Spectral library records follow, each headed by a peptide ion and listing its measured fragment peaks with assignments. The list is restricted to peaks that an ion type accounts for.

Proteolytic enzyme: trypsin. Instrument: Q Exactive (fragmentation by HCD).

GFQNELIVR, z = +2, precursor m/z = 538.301
84.045 28 Imm-E-H2O
86.097 42 Imm-L/I
101.072 49 Imm-Q
102.056 14 Imm-E
120.081 100 Imm-F
175.120 33 y1
177.103 89 a2
205.098 22 b2
226.082 5 int. NE-H2O
244.092 8 int. NE
274.188 31 y2
333.157 9 b3
357.179 7 int. NEL
387.273 31 y3
427.249 43 y7-H2O++
500.355 42 y4
629.401 27 y5
743.444 48 y6
854.478 16 y7-NH3
871.504 19 y7
Reliability: 99%

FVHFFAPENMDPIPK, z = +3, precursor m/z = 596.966
129.103 15 y1-H2O
130.087 5 y1-NH3
147.113 13 y1
199.109 8 int. PE-CO
213.087 8 int. DP
226.155 15 y2-H2O
227.102 15 int. PE
244.166 100 y2
246.090 4 int. NM
285.135 7 int. HF
341.146 9 int. PEN
366.191 6 b3-H2O
384.204 25 b3
423.717 4 b7++
424.223 4 b7++ isotope
432.202 5 int. HFF
454.304 34 y4
503.242 8 int. HFFA
520.758 3 y9++
531.270 14 b4
569.330 10 y5
587.217 12 int. PENMD
678.340 17 b5
700.372 11 y6
721.387 10 a6
749.380 45 b6
797.381 5 y7-NH3
814.414 12 y7
926.423 5 y8-NH3
Reliability: 99%

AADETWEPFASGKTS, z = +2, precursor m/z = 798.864
115.087 5 a2
120.082 5 Imm-F
143.082 15 b2
159.092 8 Imm-W
186.124 17 int. GK
207.099 6 y2
245.078 19 int. DE
245.129 10 int. PF
258.109 23 b3
273.155 6 int. SGK
288.138 5 int. TW
316.166 6 int. PFA
328.118 9 int. DET-H2O
346.126 10 int. DET
369.144 5 b4-H2O
374.203 7 y4-H2O
392.216 14 y4
470.194 12 b5-H2O
479.248 22 y5
488.203 10 b5
550.284 15 y6
588.317 30 int. PFASGK
656.268 19 b6-H2O
674.279 8 b6
776.396 11 y8-H2O
785.311 15 b7-H2O
794.408 100 y8
905.440 22 y9-H2O
923.450 23 y9
1109.526 33 y10
1210.578 26 y11
Reliability: 99%